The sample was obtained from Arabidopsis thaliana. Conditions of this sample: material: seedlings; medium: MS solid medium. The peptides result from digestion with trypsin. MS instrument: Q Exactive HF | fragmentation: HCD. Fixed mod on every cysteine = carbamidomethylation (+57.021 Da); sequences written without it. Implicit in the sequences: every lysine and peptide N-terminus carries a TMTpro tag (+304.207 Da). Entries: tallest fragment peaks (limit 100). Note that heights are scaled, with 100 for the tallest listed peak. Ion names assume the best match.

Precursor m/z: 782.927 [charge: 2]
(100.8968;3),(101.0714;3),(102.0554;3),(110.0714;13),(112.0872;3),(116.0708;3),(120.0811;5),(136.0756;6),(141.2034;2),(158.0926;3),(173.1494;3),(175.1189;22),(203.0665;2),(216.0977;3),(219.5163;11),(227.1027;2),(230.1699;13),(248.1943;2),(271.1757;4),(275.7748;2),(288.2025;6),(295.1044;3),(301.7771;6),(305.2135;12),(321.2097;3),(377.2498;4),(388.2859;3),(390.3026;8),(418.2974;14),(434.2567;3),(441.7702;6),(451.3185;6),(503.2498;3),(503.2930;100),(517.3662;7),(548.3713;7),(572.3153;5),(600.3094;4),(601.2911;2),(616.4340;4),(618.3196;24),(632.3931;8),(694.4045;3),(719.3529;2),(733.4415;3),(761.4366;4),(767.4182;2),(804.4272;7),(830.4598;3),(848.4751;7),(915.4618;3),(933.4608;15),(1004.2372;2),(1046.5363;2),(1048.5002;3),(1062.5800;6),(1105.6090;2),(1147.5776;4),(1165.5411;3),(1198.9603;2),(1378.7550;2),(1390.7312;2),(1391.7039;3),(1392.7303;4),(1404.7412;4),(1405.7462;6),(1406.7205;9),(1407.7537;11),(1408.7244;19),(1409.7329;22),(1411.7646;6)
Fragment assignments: 175.1189 y1 +R | 288.2025 y2 +L | 503.2930 y4 +SQ | 618.3196 y5 +N[Deamidated] | 804.4272 y7 +SV | 933.4608 y8 +E | 418.2974 b1 +L | 517.3662 b2 +V | 632.3931 b3 +D | 761.4366 b4 +E | 848.4751 b5 +S | 1390.7312 b10 | 158.0926 y1-NH3 | 271.1757 y2-NH3 | 600.3094 y5-H2O | 601.2911 y5-NH3 | 830.4598 b5-H2O | 390.3026 a1 | 733.4415 a4 | 203.0665 int N[Deamidated]S | 216.0977 int SQ | 101.0714 immonium Q | 102.0554 immonium E | 112.0872 immonium R-NH3 | 305.2135 whole tag
Assignment: LVDESVN[Deamidated]SQLR (0.99)
PTMs: deamidation on N7; Explained intensity: 53%; Cleavages seen: 9 of 10; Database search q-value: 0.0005; Neutral mass: 1563.839 Da; Order not fixed by the main ion series: S8-Q9